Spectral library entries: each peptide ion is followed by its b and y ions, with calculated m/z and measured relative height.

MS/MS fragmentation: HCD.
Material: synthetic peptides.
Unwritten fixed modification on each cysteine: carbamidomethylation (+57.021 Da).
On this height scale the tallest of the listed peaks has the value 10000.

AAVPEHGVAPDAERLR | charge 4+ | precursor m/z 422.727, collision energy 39
<peaks>
143.081/2200 "b2"
175.119/2900 "y1"
222.656/800 "y3^2"
242.150/300 "b3"
287.177/200 "y4^2"
288.203/800 "y2"
322.696/8301 "y5^2"
380.209/300 "y6^2"
407.555/4399 "y11^3"
428.735/3501 "y7^2"
444.304/500 "y3"
450.569/200 "y12^3"
464.254/3301 "y8^2"
482.920/500 "y13^3"
513.788/1600 "y9^2"
542.299/10000 "y10^2"
610.828/2800 "y11^2"
644.384/1300 "y5"
675.350/1000 "y12^2"
723.876/400 "y13^2"
759.411/300 "y6"
856.464/1200 "y7"
927.501/1000 "y8"
1026.569/100 "y9"
1083.591/500 "y10"
</peaks>

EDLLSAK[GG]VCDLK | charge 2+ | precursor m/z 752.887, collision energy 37
<peaks>
147.113/1200 "y1"
245.077/10000 "b2"
260.197/2500 "y2"
358.161/3501 "b3"
375.224/800 "y3"
438.734/200 "y6^2"
517.769/200 "y8^2"
535.254/5098 "y4"
634.323/3601 "y5"
876.461/1899 "y6"
947.498/2400 "y7"
1034.530/6699 "y8"
1147.614/1801 "y9"
1260.698/300 "y10"
</peaks>

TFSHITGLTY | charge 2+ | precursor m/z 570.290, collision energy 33
<peaks>
182.081/10000 "y1"
249.123/600 "b2"
283.129/6201 "y2"
429.229/200 "b8^2"
473.214/2800 "b4"
479.753/400 "b9^2"
586.298/3201 "b5"
687.346/1300 "b6"
744.367/4900 "b7"
857.452/3999 "b8"
891.457/100 "y8"
958.499/1100 "b9"
</peaks>

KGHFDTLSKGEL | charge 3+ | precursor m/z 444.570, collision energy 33
<peaks>
132.102/5334 "y1"
186.124/667 "b2"
293.143/2834 "b5^2"
318.166/167 "y3"
323.183/3499 "b3"
323.692/167 "y6^2"
343.666/1333 "b6^2"
400.208/500 "b7^2"
443.725/333 "b8^2"
446.261/2834 "y4"
470.251/667 "b4"
507.772/333 "b9^2"
533.293/10000 "y5"
536.283/500 "b10^2"
585.278/1333 "b5"
600.804/667 "b11^2"
602.304/667 "y11^2"
646.377/2166 "y6"
686.326/1666 "b6"
747.425/1000 "y7"
799.410/333 "b7"
862.452/333 "y8"
886.442/500 "b8"
</peaks>

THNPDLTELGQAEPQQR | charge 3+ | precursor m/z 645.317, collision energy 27
<peaks>
175.119/500 "y1"
239.114/1000 "b2"
264.648/2300 "y4^2"
303.178/500 "y2"
353.157/900 "b3"
364.688/200 "y6^2"
390.188/200 "b7^2"
428.717/400 "y7^2"
431.236/300 "y3"
454.709/1400 "b8^2"
457.228/400 "y8^2"
511.251/1500 "b9^2"
513.770/400 "y9^2"
528.289/10000 "y4"
539.762/1000 "b10^2"
565.237/600 "b5"
603.791/700 "b11^2"
639.310/2200 "b12^2"
657.331/4500 "y5"
678.321/1500 "b6"
703.831/200 "b13^2"
728.369/5498 "y6"
779.368/900 "b7"
856.427/1600 "y7"
880.416/200 "b16^2"
908.411/5298 "b8"
913.449/4099 "y8"
1021.495/1400 "b9"
1026.533/500 "y9"
1078.516/900 "b10"
1155.575/100 "y10"
1206.575/400 "b11"
1277.612/200 "b12"
1406.655/400 "b13"
</peaks>

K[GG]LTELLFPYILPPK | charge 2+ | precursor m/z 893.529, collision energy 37
<peaks>
147.113/400 "y1"
244.166/2900 "y2"
341.218/10000 "y3"
356.229/1000 "b2"
454.302/800 "y4"
457.277/1400 "b3"
480.282/200 "b7^2"
567.386/200 "y5"
586.320/500 "b4"
699.404/700 "b5"
812.488/700 "b6"
827.503/1300 "y7"
959.556/1100 "b7"
974.571/600 "y8"
1087.655/400 "y9"
1200.739/300 "y10"
1219.672/300 "b9"
1430.829/600 "y12"
</peaks>

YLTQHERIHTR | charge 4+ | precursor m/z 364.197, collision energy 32
<peaks>
175.119/2100 "y1"
207.116/300 "y3^2"
276.167/1100 "y2"
277.155/200 "b2"
316.842/1801 "y7^3"
341.709/1600 "y5^2"
347.854/600 "b8^3"
359.528/100 "y8^3"
378.202/100 "b3"
393.211/1600 "y9^3"
393.540/1200 "b9^3"
406.230/3701 "y6^2"
413.226/1200 "y3"
430.906/700 "y10^3"
474.760/10000 "y7^2"
521.277/900 "b8^2"
526.310/800 "y4"
538.789/5098 "y8^2"
589.313/7998 "y9^2"
589.807/5601 "b9^2"
682.411/100 "y5"
</peaks>

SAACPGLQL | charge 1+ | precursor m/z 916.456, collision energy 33
<peaks>
159.076/1000 "b2"
230.114/1400 "b3"
260.160/2000 "y2"
373.245/500 "y3"
390.144/1000 "b4"
430.266/200 "y4"
527.319/10000 "y5"
544.218/500 "b6"
657.302/500 "b7"
687.349/700 "y6"
785.361/100 "b8"
</peaks>

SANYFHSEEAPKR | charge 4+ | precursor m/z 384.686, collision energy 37
<peaks>
159.076/1801 "b2"
175.119/10000 "y1"
200.637/2300 "y3^2"
236.156/900 "y4^2"
303.214/1801 "y2"
318.498/400 "y8^3"
367.521/200 "y9^3"
400.267/6499 "y3"
408.714/700 "y7^2"
454.542/200 "b12^3"
471.304/3701 "y4"
477.244/2700 "y8^2"
550.778/500 "y9^2"
600.346/2900 "y5"
729.389/2000 "y6"
816.421/7598 "y7"
953.480/1000 "y8"
1100.548/300 "y9"
</peaks>

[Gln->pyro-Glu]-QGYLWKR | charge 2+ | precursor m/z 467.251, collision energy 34
<peaks>
169.061/400 "b2"
175.119/3601 "y1"
301.692/1500 "y4^2"
303.214/4800 "y2"
332.124/700 "b3"
383.224/400 "y5^2"
411.735/300 "y6^2"
445.208/300 "b4"
489.293/10000 "y3"
602.377/2700 "y4"
631.287/400 "b5"
765.441/300 "y5"
</peaks>

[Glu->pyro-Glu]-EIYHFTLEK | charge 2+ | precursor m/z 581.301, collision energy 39
<peaks>
147.113/6499 "y1"
225.123/400 "b2"
276.155/3101 "y2"
387.184/500 "b6^2"
387.711/2700 "y6^2"
389.239/1700 "y3"
469.243/400 "y7^2"
490.287/2300 "y4"
525.246/10000 "b4"
637.356/3301 "y5"
672.314/3999 "b5"
773.362/3799 "b6"
886.446/700 "b7"
937.478/300 "y7"
1015.488/300 "b8"
</peaks>

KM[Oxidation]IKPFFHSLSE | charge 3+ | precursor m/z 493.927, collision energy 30
<peaks>
148.060/8198 "y1"
195.114/200 "b3^2"
235.092/10000 "y2"
276.138/600 "b2"
307.688/200 "b5^2"
348.177/200 "y3"
389.222/1000 "b3"
482.232/1000 "y8^2"
517.317/600 "b4"
523.286/3101 "b8^2"
546.280/100 "y9^2"
566.802/6699 "b9^2"
572.267/300 "y5"
602.822/300 "y10^2"
623.344/4399 "b10^2"
666.860/3401 "b11^2"
676.339/600 "y11^2"
719.336/300 "y6"
866.404/200 "y7"
963.457/300 "y8"
</peaks>

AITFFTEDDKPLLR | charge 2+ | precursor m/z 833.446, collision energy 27
<peaks>
175.119/1300 "y1"
185.128/2000 "b2"
286.176/3301 "b3"
288.203/300 "y2"
433.245/1000 "b4"
493.269/100 "y8^2"
498.340/3999 "y4"
543.793/800 "y9^2"
580.313/900 "b5"
617.327/3101 "y10^2"
626.435/3101 "y5"
681.361/500 "b6"
690.862/4199 "y11^2"
741.385/10000 "y12^2"
797.927/600 "y13^2"
810.403/300 "b7"
856.489/2100 "y7"
925.430/400 "b8"
985.531/3201 "y8"
1040.457/600 "b9"
1086.579/7202 "y9"
1168.552/400 "b10"
1233.647/5200 "y10"
1380.716/1700 "y11"
1481.763/1700 "y12"
1491.773/400 "b13"
</peaks>

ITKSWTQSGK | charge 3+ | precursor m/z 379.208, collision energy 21
<peaks>
215.139/250 "b2"
291.166/500 "y3"
419.225/500 "y4"
461.243/2000 "y8^2"
511.767/10000 "y9^2"
520.273/5752 "y5"
706.352/250 "y6"
793.384/1500 "y7"
</peaks>